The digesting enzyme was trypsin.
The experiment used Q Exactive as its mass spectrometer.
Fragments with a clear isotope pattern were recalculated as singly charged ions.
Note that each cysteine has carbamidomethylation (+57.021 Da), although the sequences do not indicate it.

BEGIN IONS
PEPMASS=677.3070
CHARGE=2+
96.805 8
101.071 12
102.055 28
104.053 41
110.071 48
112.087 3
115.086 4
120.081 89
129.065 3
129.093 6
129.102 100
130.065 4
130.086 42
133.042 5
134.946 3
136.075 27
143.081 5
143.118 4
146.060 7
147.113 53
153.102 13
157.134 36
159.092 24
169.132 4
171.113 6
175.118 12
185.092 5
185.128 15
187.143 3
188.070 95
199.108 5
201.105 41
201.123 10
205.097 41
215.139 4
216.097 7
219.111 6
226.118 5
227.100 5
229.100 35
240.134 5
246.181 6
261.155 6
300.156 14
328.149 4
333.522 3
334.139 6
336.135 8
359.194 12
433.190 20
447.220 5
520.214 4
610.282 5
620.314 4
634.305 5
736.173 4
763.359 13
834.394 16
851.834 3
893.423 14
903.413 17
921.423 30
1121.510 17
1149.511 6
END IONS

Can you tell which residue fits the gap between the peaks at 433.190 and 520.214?
The spacing of 87.024 matches serine (S), whose residue mass is 87.032.

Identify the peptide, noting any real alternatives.
RMQAFEASPMW
Confidence in the match: 99%
Not ruled out: n/a

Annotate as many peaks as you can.
101.071 (immonium Q) | 102.055 (immonium E) | 104.053 (immonium M) | 112.087 (immonium R-NH3) | 120.081 (immonium F) | 159.092 (immonium W) | 205.097 (y1) | 336.135 (y2) | 433.190 (y3) | 520.214 (y4) | 634.305 (b5) | 763.359 (b6) | 834.394 (b7) | 893.423 (a8) | 903.413 (b8-H2O) | 921.423 (b8) | 1149.511 (b10)